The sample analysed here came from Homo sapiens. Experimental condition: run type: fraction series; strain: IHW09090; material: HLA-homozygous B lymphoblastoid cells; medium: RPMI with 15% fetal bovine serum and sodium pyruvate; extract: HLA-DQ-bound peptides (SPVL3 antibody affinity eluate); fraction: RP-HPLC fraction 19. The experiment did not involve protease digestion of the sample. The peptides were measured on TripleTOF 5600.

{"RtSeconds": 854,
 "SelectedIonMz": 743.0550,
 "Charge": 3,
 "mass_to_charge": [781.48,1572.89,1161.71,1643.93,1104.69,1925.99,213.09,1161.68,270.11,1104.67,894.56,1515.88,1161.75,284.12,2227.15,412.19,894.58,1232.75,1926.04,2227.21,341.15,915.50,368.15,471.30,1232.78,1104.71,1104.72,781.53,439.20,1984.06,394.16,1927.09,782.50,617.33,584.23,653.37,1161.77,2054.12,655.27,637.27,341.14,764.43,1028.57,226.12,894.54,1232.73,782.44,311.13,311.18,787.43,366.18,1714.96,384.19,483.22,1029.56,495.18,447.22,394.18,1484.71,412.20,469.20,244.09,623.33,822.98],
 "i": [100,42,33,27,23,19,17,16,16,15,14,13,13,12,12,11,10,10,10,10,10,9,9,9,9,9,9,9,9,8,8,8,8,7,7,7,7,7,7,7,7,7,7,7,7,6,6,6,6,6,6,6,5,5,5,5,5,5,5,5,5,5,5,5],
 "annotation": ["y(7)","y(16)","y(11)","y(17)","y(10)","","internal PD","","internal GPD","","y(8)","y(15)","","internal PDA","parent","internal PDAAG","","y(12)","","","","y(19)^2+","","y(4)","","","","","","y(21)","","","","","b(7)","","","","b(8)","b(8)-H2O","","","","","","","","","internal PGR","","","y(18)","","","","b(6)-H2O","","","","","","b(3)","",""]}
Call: GDAGPDAAGPDAAGPLLPGRPQVK, 99%
PTMs: none; Molecular formula: C96H155N29O32; Mass error: +1.7 ppm; Matched intensity: 55%; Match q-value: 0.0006; Organism: Homo sapiens; Observed mass: 2226.143 Da; Order taken from the database: G1-A3, G4-P5, P10-A12, P15-L16, P18-R20, P21-K24